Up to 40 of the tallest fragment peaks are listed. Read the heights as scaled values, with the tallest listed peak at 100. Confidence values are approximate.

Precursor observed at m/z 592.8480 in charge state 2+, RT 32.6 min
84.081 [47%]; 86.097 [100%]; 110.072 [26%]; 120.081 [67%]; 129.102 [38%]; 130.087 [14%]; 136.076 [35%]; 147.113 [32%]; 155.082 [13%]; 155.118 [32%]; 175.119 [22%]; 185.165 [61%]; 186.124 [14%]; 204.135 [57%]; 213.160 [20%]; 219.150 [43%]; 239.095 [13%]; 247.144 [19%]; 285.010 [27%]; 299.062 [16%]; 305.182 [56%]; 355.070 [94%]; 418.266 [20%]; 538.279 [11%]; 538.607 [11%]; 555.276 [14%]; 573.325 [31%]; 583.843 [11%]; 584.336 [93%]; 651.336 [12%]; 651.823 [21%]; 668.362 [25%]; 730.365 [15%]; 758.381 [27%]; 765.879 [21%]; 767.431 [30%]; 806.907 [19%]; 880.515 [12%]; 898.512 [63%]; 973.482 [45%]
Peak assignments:
147.113: y1+ +K
204.135: y2+ +G
305.182: y3+ +T
418.266: y4+ +L
155.118: b1+ +(+26)-K
555.276: b5+
668.362: b6+ +I
767.431: b7+ +V
880.515: b8+ +L
129.102: y1-H2O+
130.087: y1-NH3+
186.124: y2-H2O+
651.336: b6-NH3+
583.843: prec-H2O++
584.336: prec-NH3++
84.081: imm(K-NH3)
86.097: imm(L/I)
Peptide call: (+26)-KGDEVIVLTGK
How sure: tentative, 45%

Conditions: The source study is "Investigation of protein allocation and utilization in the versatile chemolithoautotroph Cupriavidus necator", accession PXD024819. Sampled organism(s): Cupriavidus necator H16. The enzyme used for digestion was trypsin. The measurements used Q Exactive HF as the mass spectrometer and HCD for fragmentation.